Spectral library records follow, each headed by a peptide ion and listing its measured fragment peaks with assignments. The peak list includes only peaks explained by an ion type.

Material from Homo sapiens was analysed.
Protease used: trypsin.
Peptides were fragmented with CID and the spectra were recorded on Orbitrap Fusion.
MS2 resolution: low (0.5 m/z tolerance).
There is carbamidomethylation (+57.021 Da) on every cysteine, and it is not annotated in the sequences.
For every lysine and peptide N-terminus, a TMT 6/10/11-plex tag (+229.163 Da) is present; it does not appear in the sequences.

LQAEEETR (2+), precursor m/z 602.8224
276.15 (rel. int. 5336) <y2>
315.33 (rel. int. 484) <a1>
343.28 (rel. int. 1134) <b1>
405.19 (rel. int. 1220) <y3>
471.42 (rel. int. 1194) <b2>
514.36 (rel. int. 384) <a3>
534.28 (rel. int. 2137) <y4>
542.47 (rel. int. 1035) <b3>
593.98 (rel. int. 4947) <parent-18^2>
645.20 (rel. int. 341) <y5-18>
671.55 (rel. int. 3583) <b4>
800.33 (rel. int. 3063) <b5>
862.22 (rel. int. 1459) <y7>
929.44 (rel. int. 9999) <b6>
1030.43 (rel. int. 1303) <b7>
Probability: 0.99

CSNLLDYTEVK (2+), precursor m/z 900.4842
376.27 (rel. int. 3379) <y1>
475.32 (rel. int. 2274) <y2>
574.14 (rel. int. 6369) <b3-17>
591.26 (rel. int. 2417) <b3>
704.31 (rel. int. 3395) <b4>
705.33 (rel. int. 4308) <y4>
706.35 (rel. int. 1623) <y4 M+1>
817.28 (rel. int. 3289) <b5>
868.34 (rel. int. 9999) <y5>
891.61 (rel. int. 2285) <parent-18^2>
932.24 (rel. int. 9337) <b6>
983.17 (rel. int. 2872) <y6>
1325.41 (rel. int. 1373) <b9>
Probability: 0.99

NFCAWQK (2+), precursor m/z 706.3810
344.31 (rel. int. 2658) <b1>
376.29 (rel. int. 3930) <y1>
377.22 (rel. int. 699) <y1 M+1>
463.35 (rel. int. 1836) <a2>
487.29 (rel. int. 785) <y2-17>
491.29 (rel. int. 2120) <b2>
504.33 (rel. int. 3227) <y2>
623.39 (rel. int. 1389) <a3>
651.33 (rel. int. 3508) <b3>
690.50 (rel. int. 7778) <y3>
697.65 (rel. int. 9999) <parent-18^2>
722.39 (rel. int. 3042) <b4>
761.36 (rel. int. 3159) <y4>
762.40 (rel. int. 720) <y4 M+1>
908.37 (rel. int. 2776) <b5>
921.41 (rel. int. 4719) <y5>
1068.29 (rel. int. 3354) <y6>
1069.46 (rel. int. 1238) <y6 M+1>
Probability: 0.99

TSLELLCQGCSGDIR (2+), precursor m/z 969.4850
288.18 (rel. int. 2119) <y2>
531.36 (rel. int. 746) <b3>
660.40 (rel. int. 3481) <b4>
764.24 (rel. int. 1117) <y7>
773.28 (rel. int. 2466) <b5>
804.24 (rel. int. 1134) <y14^2>
886.31 (rel. int. 2778) <b6>
887.39 (rel. int. 970) <b6 M+1>
960.44 (rel. int. 1891) <parent-18^2>
1046.27 (rel. int. 768) <b7>
1052.14 (rel. int. 2727) <y9>
1174.30 (rel. int. 852) <b8>
1278.40 (rel. int. 2356) <y11>
1391.54 (rel. int. 586) <b10>
1407.61 (rel. int. 1398) <y12>
1520.75 (rel. int. 674) <y13>
1607.81 (rel. int. 1283) <y14>
1650.81 (rel. int. 9999) <b13>
1651.87 (rel. int. 2104) <b13 M+1>
1763.97 (rel. int. 784) <b14>
Probability: 0.99

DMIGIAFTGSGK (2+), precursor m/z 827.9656
345.21 (rel. int. 3031) <b1>
376.36 (rel. int. 1507) <y1>
433.38 (rel. int. 1417) <y2>
448.26 (rel. int. 1588) <a2>
476.27 (rel. int. 4996) <b2>
520.34 (rel. int. 1071) <y3>
561.34 (rel. int. 2335) <a3>
577.51 (rel. int. 4562) <y4>
589.34 (rel. int. 5059) <b3>
646.33 (rel. int. 6009) <b4>
647.36 (rel. int. 821) <b4 M+1>
678.35 (rel. int. 4876) <y5>
731.29 (rel. int. 2382) <a5>
759.35 (rel. int. 8630) <b5>
760.45 (rel. int. 1116) <b5 M+1>
819.01 (rel. int. 4282) <parent-18^2>
830.27 (rel. int. 1097) <b6>
896.35 (rel. int. 9161) <y7>
977.57 (rel. int. 3302) <b7>
1009.42 (rel. int. 1963) <y8>
1066.50 (rel. int. 9999) <y9>
1078.52 (rel. int. 1546) <b8>
1179.48 (rel. int. 3094) <y10>
1310.58 (rel. int. 2360) <y11>
Probability: 0.99